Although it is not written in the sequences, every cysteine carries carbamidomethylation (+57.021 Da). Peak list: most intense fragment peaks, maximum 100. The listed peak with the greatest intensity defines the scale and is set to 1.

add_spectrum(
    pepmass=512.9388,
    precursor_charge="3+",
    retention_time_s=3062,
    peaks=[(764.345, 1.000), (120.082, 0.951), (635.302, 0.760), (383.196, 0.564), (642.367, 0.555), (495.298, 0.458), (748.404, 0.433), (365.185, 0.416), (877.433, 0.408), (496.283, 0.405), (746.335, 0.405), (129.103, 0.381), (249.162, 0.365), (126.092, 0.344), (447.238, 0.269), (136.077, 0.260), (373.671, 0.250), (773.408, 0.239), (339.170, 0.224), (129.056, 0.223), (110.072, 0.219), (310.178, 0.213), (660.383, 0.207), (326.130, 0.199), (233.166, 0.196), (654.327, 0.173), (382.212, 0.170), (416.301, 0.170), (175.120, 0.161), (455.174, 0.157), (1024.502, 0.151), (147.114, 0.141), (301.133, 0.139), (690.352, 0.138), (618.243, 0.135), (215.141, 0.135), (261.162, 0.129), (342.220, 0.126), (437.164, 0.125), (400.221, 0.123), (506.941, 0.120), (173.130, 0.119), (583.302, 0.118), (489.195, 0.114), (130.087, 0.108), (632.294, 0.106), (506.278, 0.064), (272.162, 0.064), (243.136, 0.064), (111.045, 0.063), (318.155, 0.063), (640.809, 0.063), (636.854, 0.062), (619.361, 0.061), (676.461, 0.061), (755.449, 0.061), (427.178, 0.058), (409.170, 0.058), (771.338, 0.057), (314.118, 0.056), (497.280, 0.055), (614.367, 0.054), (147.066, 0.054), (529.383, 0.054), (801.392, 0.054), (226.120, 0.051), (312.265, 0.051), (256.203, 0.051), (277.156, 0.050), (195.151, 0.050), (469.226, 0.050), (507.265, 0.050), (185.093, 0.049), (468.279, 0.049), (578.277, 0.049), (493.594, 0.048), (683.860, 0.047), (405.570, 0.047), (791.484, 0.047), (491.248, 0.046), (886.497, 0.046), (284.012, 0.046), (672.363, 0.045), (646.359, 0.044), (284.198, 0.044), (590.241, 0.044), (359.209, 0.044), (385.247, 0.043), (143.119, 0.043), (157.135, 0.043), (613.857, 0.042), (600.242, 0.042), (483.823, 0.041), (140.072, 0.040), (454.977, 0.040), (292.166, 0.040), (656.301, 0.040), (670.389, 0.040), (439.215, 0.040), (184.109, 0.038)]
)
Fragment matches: 147.11 [y(1) +K] | 310.18 [y(2) +Y] | 447.24 [y(3) +H] | 578.28 [y(4) +M] | 635.30 [y(5) +G] | 318.16 [y(5) 2+] | 764.35 [y(6) +E] | 877.43 [y(7) +L] | 439.22 [y(7) 2+] | 1024.50 [y(8) +F] | 683.86 [y(11) 2+ +TKL] | 400.22 [b(3) +(ac)-QTK] | 660.38 [b(5) +LF] | 129.10 [y(1)-H2O] | 130.09 [y(1)-NH3] | 292.17 [y(2)-H2O] | 746.34 [y(6)-H2O] | 373.67 [y(6)-H2O 2+] | 382.21 [b(3)-H2O] | 383.20 [b(3)-NH3] | 495.30 [b(4)-H2O] | 496.28 [b(4)-NH3] | 642.37 [b(5)-H2O] | 755.45 [b(6)-H2O] | 506.94 [precursor-H2O 3+] | 507.27 [precursor-NH3 3+] | 215.14 [int. LE-CO] | 233.17 [int. LF-CO] | 243.14 [int. LE] | 261.16 [int. LF] | 301.13 [int. HY] | 326.13 [int. GMH] | 455.17 [int. EGMH] | 489.20 [int. GMHY] | 110.07 [imm H] | 120.08 [imm F] | 136.08 [imm Y]
Match: (ac)-QTKLFLEGMHYK (0.99)
Modified residues: acetylation on the N-terminus | Monoisotopic mass: 1535.7806 Da | Precursor mass error: +9.1 ppm | Matched intensity: 62% | Taxon: Homo sapiens

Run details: Taxon: Homo sapiens. Protease for the digest: trypsin. Fragmentation used: HCD.